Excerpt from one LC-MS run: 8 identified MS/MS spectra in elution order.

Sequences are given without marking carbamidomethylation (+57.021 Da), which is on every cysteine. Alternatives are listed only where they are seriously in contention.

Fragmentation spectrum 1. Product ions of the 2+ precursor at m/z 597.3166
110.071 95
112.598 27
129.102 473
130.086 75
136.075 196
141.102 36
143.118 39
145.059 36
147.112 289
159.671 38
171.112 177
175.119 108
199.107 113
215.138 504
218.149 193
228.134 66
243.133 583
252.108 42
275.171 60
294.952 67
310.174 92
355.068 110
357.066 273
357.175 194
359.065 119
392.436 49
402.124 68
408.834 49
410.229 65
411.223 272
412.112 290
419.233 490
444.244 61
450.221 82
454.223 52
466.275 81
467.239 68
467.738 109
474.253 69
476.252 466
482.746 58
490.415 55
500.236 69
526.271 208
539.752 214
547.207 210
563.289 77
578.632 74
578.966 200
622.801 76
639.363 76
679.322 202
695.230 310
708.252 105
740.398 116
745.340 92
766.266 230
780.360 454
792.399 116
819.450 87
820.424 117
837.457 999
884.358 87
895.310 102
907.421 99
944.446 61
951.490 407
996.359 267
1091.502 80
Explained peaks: 147.11 [y1]; 275.17 [y2]; 526.27 [y4]; 639.36 [y5]; 740.40 [y6]; 837.46 [y7]; 419.23 [y7^2]; 951.49 [y8]; 476.25 [y8^2]; 243.13 [b2]; 357.18 [b3]; 454.22 [b4]; 129.10 [y1-H2O]; 130.09 [y1-NH3]; 819.45 [y7-H2O]; 820.42 [y7-NH3]; 410.23 [y7-H2O^2]; 467.74 [y8-NH3^2]; 215.14 [a2]; 171.11 [internal-PT-CO]; 199.11 [internal-PT]; 228.13 [internal-IN]; 252.11 [internal-NH]; 563.29 [internal-PTINH]; 110.07 [immonium H]
Peptide call: LENPTINHQK (confidence 99%)
Calculated mass: 1192.6200 Da
Share of listed intensity explained: 52%
Cleavages seen: 7 of 9

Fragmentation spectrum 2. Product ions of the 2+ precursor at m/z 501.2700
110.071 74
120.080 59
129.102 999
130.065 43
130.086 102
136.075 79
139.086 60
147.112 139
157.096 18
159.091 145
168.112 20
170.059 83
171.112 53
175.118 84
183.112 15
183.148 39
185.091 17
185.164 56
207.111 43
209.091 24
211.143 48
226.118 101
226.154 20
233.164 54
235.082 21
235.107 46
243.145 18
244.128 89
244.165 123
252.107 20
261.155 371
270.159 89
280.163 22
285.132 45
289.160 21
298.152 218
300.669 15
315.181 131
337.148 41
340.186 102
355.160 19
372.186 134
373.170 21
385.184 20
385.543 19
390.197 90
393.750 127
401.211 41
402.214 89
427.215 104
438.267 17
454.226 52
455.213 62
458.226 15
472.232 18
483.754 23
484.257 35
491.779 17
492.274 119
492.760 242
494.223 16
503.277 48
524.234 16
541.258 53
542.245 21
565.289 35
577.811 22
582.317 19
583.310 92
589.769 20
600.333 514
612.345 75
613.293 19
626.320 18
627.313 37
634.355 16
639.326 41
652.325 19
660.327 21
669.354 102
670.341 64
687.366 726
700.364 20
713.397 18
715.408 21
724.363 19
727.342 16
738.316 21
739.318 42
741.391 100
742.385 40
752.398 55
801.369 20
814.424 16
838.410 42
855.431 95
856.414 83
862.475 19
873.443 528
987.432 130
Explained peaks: 147.11 [y1]; 261.16 [y2]; 390.20 [y3]; 503.28 [y4]; 600.33 [y5]; 300.67 [y5^2]; 687.37 [y6]; 873.44 [y7]; 315.18 [b2]; 402.21 [b3]; 612.35 [b5]; 741.39 [b6]; 855.43 [b7]; 129.10 [y1-H2O]; 130.09 [y1-NH3]; 243.15 [y2-H2O]; 244.13 [y2-NH3]; 372.19 [y3-H2O]; 373.17 [y3-NH3]; 582.32 [y5-H2O]; 583.31 [y5-NH3]; 669.35 [y6-H2O]; 670.34 [y6-NH3]; 856.41 [y7-NH3]; 298.15 [b2-NH3]; 385.18 [b3-NH3]; 724.36 [b6-NH3]; 838.41 [b7-NH3]; 713.40 [a6]; 492.76 [precursor-NH3^2]; 157.10 [internal-SP-CO]; 183.15 [internal-PL-CO]; 185.09 [internal-SP]; 211.14 [internal-PL]; 340.19 [internal-PLE]; 427.22 [internal-SPLE]; 454.23 [internal-PLEN]; 484.26 [internal-WSPL]; 159.09 [immonium W]
Peptide call: KWSPLENK (confidence 90%)
Calculated mass: 1000.5342 Da
Share of listed intensity explained: 69%
Cleavages seen: 7 of 7

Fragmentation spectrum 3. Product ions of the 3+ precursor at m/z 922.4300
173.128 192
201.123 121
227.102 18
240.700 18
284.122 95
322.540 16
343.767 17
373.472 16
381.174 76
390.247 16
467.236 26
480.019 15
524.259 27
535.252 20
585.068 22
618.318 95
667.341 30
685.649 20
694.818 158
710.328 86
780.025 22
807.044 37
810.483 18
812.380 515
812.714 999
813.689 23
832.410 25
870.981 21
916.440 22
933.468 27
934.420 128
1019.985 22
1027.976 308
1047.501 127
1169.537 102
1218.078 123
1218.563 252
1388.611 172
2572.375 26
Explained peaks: 618.32 [y5]; 832.41 [y7]; 933.47 [y8]; 467.24 [y8^2]; 1388.61 [y12]; 694.82 [y12^2]; 1027.98 [y19^2]; 1169.54 [y22^2]; 1218.08 [y23^2]; 812.38 [y23^3]; 201.12 [b2]; 710.33 [b7]; 173.13 [a2]; 916.44 [precursor-NH3^3]; 284.12 [internal-PGE]; 381.17 [internal-EPPG]; 535.25 [internal-PPGEPG]; 812.71 [y23^3 13C]
Peptide call: SLEPPGEPGPSTNIPENDTVDGREEK via the M+1 peak (confidence 90%)
Calculated mass: 2763.2835 Da
Share of listed intensity explained: 78%
Cleavages seen: 8 of 25

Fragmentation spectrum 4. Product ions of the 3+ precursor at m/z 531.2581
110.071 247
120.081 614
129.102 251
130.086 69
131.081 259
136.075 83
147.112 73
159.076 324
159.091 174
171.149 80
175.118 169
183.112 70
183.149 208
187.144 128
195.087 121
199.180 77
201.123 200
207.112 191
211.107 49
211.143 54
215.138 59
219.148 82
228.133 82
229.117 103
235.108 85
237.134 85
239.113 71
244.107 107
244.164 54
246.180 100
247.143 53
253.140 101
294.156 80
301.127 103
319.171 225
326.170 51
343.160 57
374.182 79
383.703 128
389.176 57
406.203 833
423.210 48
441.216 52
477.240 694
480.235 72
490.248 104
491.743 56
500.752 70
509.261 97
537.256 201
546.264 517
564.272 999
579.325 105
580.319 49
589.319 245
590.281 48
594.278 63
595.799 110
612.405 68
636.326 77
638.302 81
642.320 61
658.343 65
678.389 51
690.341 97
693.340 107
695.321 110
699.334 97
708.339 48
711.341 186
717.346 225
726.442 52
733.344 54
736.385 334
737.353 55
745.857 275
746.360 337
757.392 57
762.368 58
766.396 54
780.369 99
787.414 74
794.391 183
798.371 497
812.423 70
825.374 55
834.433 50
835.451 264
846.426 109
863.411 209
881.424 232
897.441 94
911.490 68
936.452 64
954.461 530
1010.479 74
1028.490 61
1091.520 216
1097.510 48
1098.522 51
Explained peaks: 175.12 [y1]; 319.17 [y3]; 406.20 [y4]; 477.24 [y5]; 564.27 [y6]; 711.34 [y7]; 798.37 [y8]; 897.44 [y9]; 954.46 [y10]; 1091.52 [y11]; 546.26 [y11^2]; 595.80 [y12^2]; 717.35 [y14^2]; 745.86 [y15^2]; 159.08 [b2]; 638.30 [b6]; 695.32 [b7]; 794.39 [b8]; 881.42 [b9]; 441.22 [b9^2]; 1028.49 [b10]; 389.18 [y4-NH3]; 936.45 [y10-H2O]; 537.26 [y11-H2O^2]; 708.34 [y14-H2O^2]; 863.41 [b9-H2O]; 1010.48 [b10-H2O]; 1097.51 [b11-H2O]; 131.08 [a2]; 766.40 [a8]; 195.09 [internal-HG]; 207.11 [internal-SF-CO]; 235.11 [internal-SF]; 237.13 [internal-VH]; 244.11 [internal-GW]; 294.16 [internal-VHG]; 301.13 [internal-GGW]; 423.21 [internal-WVH]; 480.24 [internal-GWVH]; 110.07 [immonium H]; 120.08 [immonium F]; 159.09 [immonium W]; 746.36 [y15^2 13C]; 1098.52 [b11-H2O 13C]
Peptide call: TGGWVHGVSFSASGSR (confidence 99%)
Calculated mass: 1590.7539 Da
Share of listed intensity explained: 66%
Cleavages seen: 13 of 15

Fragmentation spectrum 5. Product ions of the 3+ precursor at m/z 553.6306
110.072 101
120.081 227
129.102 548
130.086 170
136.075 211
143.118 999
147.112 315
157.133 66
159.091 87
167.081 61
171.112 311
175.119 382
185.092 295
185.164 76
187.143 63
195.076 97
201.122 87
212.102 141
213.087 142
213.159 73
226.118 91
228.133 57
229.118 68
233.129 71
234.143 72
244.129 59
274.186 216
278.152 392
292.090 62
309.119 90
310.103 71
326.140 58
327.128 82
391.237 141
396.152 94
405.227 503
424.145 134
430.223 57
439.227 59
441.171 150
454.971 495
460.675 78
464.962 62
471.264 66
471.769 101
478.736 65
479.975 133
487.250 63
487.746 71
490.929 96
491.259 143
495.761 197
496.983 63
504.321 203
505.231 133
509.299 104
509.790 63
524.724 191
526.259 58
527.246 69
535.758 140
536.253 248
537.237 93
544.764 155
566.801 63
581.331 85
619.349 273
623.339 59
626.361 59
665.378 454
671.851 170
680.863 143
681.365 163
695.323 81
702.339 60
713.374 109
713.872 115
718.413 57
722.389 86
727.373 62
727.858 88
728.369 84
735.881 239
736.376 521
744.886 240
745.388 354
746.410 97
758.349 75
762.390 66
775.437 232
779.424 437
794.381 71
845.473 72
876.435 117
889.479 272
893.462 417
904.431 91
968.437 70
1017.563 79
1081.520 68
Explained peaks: 147.11 [y1]; 278.15 [y2]; 391.24 [y3]; 504.32 [y4]; 619.35 [y5]; 718.41 [y6]; 775.44 [y7]; 889.48 [y8]; 680.86 [y12^2]; 744.89 [y13^2]; 171.11 [b2]; 129.10 [y1-H2O]; 130.09 [y1-NH3]; 671.85 [y12-H2O^2]; 735.88 [y13-H2O^2]; 736.38 [y13-NH3^2]; 143.12 [a2]; 681.37 [y12^2 13C]; 745.39 [y13^2 13C]
Peptide call: AVQSLDRNGVDLLMK (confidence 90%)
Calculated mass: 1657.8821 Da
Share of listed intensity explained: 36%
Cleavages seen: 10 of 14

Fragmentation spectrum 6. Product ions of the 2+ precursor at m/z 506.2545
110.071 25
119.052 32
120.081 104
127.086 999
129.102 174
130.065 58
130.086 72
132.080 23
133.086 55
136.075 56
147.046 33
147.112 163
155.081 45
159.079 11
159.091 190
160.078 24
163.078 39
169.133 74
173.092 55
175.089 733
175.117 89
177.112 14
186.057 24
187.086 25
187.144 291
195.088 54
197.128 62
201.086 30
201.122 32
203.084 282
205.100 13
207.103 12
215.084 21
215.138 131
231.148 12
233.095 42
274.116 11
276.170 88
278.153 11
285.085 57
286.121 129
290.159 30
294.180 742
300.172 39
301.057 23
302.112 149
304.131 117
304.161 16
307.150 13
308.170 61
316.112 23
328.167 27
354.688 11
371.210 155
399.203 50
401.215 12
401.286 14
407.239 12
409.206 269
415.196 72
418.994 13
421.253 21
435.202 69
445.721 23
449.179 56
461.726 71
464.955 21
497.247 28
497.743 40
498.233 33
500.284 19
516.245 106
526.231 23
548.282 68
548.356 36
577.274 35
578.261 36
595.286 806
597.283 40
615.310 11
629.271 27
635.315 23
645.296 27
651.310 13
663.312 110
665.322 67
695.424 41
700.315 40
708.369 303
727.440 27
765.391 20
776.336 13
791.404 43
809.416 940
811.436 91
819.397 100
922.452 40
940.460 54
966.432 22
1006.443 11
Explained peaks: 147.11 [y1]; 294.18 [y2]; 409.21 [y3]; 595.29 [y4]; 708.37 [y5]; 354.69 [y5^2]; 809.42 [y6]; 940.46 [y7]; 203.08 [b2]; 304.13 [b3]; 129.10 [y1-H2O]; 130.09 [y1-NH3]; 276.17 [y2-H2O]; 577.27 [y4-H2O]; 578.26 [y4-NH3]; 791.40 [y6-H2O]; 922.45 [y7-H2O]; 461.73 [y7-H2O^2]; 286.12 [b3-H2O]; 399.20 [b4-H2O]; 700.32 [b6-H2O]; 175.09 [a2]; 497.25 [precursor-H2O^2]; 187.14 [internal-TI-CO]; 197.13 [internal-TI-H2O]; 205.10 [internal-MT-CO]; 215.08 [internal-MT-H2O]; 215.14 [internal-TI]; 233.10 [internal-MT]; 274.12 [internal-WD-CO]; 300.17 [internal-IW]; 302.11 [internal-WD]; 401.22 [internal-TIW]; 415.20 [internal-IWD]; 449.18 [internal-WDF]; 516.25 [internal-TIWD]; 120.08 [immonium F]; 159.09 [immonium W]
Peptide call: AMTIWDFK (confidence 90%)
Calculated mass: 1010.4895 Da
Share of listed intensity explained: 67%
Cleavages seen: 7 of 7

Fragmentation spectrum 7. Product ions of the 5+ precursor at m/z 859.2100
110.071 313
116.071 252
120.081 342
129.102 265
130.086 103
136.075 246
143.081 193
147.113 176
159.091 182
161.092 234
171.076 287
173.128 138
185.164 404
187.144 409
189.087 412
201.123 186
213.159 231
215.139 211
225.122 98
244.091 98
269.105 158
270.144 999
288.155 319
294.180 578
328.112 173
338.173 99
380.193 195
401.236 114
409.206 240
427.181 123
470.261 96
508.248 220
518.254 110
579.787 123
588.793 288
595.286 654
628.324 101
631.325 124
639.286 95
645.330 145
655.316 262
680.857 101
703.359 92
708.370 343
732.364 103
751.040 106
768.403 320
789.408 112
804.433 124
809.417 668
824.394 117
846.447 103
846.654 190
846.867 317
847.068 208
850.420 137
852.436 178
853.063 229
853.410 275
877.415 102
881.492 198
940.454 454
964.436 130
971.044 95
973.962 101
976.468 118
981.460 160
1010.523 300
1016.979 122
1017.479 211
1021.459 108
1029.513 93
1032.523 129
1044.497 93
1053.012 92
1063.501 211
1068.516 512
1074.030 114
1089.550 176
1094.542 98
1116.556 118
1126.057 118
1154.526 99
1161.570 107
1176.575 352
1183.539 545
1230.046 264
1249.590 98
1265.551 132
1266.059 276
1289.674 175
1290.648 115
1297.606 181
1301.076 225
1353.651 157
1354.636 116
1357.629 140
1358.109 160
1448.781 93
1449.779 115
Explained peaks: 147.11 [y1]; 294.18 [y2]; 409.21 [y3]; 595.29 [y4]; 708.37 [y5]; 809.42 [y6]; 940.45 [y7]; 1068.52 [y9]; 1183.54 [y10]; 1353.65 [y12]; 1074.03 [y18^2]; 129.10 [y1-H2O]; 130.09 [y1-NH3]; 244.09 [internal-DGA]; 110.07 [immonium H]; 120.08 [immonium F]; 136.08 [immonium Y]; 159.09 [immonium W]
Peptide call: HQNSITQVSIYEVDKQDCRKFCTTGIDGAMTIWDFK (confidence 85%) or another sequence or form (confidence 15%)
Calculated mass: 4291.0136 Da
Share of listed intensity explained: 29%
Cleavages seen: 11 of 35

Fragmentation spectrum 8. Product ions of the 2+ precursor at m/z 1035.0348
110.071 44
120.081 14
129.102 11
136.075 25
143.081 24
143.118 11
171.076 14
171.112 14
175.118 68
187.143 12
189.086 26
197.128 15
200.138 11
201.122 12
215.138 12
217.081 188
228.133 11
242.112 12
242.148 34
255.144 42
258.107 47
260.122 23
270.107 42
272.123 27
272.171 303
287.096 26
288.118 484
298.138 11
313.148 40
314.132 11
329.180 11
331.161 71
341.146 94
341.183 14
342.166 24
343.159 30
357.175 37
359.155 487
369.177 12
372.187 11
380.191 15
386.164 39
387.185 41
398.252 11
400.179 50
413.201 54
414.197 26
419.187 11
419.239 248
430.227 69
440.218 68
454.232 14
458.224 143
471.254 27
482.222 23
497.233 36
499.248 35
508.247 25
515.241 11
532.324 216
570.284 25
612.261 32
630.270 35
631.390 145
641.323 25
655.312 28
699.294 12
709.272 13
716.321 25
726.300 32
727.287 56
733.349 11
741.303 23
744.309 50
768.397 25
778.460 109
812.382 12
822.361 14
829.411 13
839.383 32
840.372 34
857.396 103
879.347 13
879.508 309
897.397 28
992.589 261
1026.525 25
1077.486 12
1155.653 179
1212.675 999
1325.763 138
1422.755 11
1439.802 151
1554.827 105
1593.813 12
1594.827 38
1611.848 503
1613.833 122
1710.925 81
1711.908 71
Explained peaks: 175.12 [y1]; 272.17 [y2]; 419.24 [y3]; 532.32 [y4]; 631.39 [y5]; 778.46 [y6]; 879.51 [y7]; 992.59 [y8]; 1155.65 [y9]; 1212.68 [y10]; 1325.76 [y11]; 1439.80 [y12]; 1554.83 [y13]; 1611.85 [y14]; 1710.93 [y15]; 217.08 [b2]; 288.12 [b3]; 359.16 [b4]; 458.22 [b5]; 515.24 [b6]; 630.27 [b7]; 744.31 [b8]; 857.40 [b9]; 1077.49 [b11]; 255.14 [y2-NH3]; 1594.83 [y14-NH3]; 270.11 [b3-H2O]; 341.15 [b4-H2O]; 497.23 [b6-H2O]; 612.26 [b7-H2O]; 726.30 [b8-H2O]; 727.29 [b8-NH3]; 839.38 [b9-H2O]; 840.37 [b9-NH3]; 897.40 [b10-NH3]; 189.09 [a2]; 260.12 [a3]; 331.16 [a4]; 430.23 [a5]; 716.32 [a8]; 1026.53 [precursor-NH3^2]; 143.08 [internal-AA]; 143.12 [internal-AV-CO]; 171.11 [internal-AV]; 187.14 [internal-IT-CO]; 197.13 [internal-IT-H2O]; 200.14 [internal-NI-CO]; 215.14 [internal-IT]; 228.13 [internal-NI]; 242.15 [internal-AAV]; 258.11 [internal-DAA]; 272.12 [internal-VGD]; 287.10 [internal-GDN]; 343.16 [internal-DNI]; 357.18 [internal-DAAV]; 386.16 [internal-VGDN]; 400.18 [internal-GDNI]; 120.08 [immonium F]; 136.08 [immonium Y]
Peptide call: TDAAVGDNIGYITFVLFPR (confidence 99%)
Calculated mass: 2068.0629 Da
Share of listed intensity explained: 87%
Cleavages seen: 17 of 18

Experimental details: The sample is from Homo sapiens. Fragmentation was done with HCD.